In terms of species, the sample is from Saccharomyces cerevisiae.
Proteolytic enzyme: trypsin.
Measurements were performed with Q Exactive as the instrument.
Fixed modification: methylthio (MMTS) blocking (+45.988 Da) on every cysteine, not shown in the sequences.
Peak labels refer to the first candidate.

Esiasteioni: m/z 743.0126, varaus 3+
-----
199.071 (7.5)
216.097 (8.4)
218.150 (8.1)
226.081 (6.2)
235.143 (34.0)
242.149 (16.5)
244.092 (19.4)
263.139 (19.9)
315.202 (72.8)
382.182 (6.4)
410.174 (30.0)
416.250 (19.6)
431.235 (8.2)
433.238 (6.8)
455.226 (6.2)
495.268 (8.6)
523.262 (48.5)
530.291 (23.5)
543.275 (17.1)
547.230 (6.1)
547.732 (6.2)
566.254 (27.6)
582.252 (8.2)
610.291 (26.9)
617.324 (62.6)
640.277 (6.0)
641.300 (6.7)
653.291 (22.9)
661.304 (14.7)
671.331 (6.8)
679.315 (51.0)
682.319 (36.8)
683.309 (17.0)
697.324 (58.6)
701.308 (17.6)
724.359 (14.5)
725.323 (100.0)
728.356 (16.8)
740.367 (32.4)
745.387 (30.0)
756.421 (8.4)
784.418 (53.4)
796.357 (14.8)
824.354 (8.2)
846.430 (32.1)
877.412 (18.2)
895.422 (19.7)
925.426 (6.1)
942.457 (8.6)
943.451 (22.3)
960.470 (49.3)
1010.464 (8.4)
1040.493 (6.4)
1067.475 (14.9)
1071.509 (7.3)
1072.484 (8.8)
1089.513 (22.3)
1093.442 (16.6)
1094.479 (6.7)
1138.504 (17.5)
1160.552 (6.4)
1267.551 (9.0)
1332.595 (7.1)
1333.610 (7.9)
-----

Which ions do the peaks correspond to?
y2 +AK = 218.150 | y3 +P = 315.202 | y4 +T = 416.250 | y5 +N = 530.291 | y6 +S = 617.324 | y7 +Q = 745.387 | y8 +T = 846.430 | y9 +N = 960.470 | y10 +E = 1089.513 | y11 +A = 1160.552 | y13 +N(deam)G = 1332.595 | b4 = 410.174 | b5 +L = 523.262 | b6 +S = 610.291 | b7 +S = 697.324 | b9 +PT = 895.422 | b11 +N(deam)G = 1067.475 | b12 +A = 1138.504 | b13 +E = 1267.551 | y7-NH3 = 728.356 | y9-H2O = 942.457 | y9-NH3 = 943.451 | y10-H2O = 1071.509 | y10-NH3 = 1072.484 | b7-H2O = 679.315 | b9-H2O = 877.412 | a4 = 382.182 | a5 = 495.268 | internal-NT = 216.097 | internal-EN-H2O = 226.081 | internal-EN = 244.092 | y13 M+1 = 1333.610

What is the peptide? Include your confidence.
SNAHLSSPTN(deam)GAENTQSNTPAK
Confidence in the match: secure, 98%

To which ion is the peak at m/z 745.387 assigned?
m/z 745.387 represents y7, namely the last 7 residues (QSNTPAK), charge 1+.

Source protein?
ULP1-interacting protein 3 (UIP3, P39547), residues 167 to 188.